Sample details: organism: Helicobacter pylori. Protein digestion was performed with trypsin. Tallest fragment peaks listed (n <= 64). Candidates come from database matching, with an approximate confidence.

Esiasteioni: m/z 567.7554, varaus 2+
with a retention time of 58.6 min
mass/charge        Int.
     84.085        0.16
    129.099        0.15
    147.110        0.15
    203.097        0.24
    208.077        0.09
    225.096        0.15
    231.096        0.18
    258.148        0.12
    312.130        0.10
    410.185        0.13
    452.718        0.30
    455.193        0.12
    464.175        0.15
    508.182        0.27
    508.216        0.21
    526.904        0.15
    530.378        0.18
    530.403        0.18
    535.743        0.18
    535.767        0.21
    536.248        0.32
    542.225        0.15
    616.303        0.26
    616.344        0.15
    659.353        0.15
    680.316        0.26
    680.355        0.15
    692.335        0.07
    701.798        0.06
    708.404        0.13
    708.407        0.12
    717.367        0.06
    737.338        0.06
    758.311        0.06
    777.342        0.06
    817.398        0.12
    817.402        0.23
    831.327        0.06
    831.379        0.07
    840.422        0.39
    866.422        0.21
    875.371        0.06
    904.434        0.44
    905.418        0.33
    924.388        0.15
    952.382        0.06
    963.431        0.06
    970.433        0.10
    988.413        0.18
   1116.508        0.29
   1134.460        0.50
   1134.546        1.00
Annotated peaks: 904.434 (y8), 452.718 (y8++), 535.767 (prec-CH4SO++), 988.413 (b9), 231.096 (b2), 542.225 (b5), 258.148 (y2-H2O), 455.193 (b4), 817.398 (y7)
Likeliest peptide: TESHSGM(+15.99)LEK
Estimated confidence: 50%
Could also be: TESHSGM(+15.99)IEK [50%]
Neutral mass: 1133.496 Da